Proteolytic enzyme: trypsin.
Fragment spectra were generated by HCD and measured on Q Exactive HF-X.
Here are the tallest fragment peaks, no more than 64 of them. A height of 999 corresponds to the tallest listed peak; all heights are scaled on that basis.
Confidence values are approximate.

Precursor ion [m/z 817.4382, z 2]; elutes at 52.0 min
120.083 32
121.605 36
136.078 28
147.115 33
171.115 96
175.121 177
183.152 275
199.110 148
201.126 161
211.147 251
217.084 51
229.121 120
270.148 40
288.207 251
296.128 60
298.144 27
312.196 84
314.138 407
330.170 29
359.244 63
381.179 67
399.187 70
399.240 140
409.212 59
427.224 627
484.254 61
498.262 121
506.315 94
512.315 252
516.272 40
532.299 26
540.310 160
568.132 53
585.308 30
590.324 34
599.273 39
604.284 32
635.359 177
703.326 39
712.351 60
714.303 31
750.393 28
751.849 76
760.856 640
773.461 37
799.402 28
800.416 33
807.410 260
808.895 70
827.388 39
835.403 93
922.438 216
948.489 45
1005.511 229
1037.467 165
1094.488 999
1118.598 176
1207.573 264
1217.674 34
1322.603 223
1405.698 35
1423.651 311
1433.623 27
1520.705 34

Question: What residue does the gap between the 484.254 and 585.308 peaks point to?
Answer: The distance between the peaks is 101.054, which fits the residue mass of threonine (T), 101.048.

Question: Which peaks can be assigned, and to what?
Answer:
Y immonium: 136.08
y1: 147.12
a2: 201.13
b2: 229.12
b3-H2O: 298.14
y3-NH3: 330.17
b4-H2O: 399.19
y4: 484.25
b5-H2O: 498.26
b5: 516.27
y5: 585.31
y7: 835.40
y8: 948.49
y9: 1005.51
y10: 1118.60
y11: 1217.67

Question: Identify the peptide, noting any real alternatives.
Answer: DISTVLGISYTHAEK (firm, 99%)

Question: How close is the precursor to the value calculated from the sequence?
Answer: The calculated m/z is 817.4252, so the error is +15.9 ppm.

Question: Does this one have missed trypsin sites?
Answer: None were missed.

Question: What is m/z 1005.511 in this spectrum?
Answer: At m/z 1005.511: y9, corresponding to the last 9 residues (GISYTHAEK), charge 1+.

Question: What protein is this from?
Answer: Cell division protein FtsA (ftsA, A0AB35FZ09, Leuconostoc gelidum), residues 240 to 254; it is shared, with other genes numbering 1.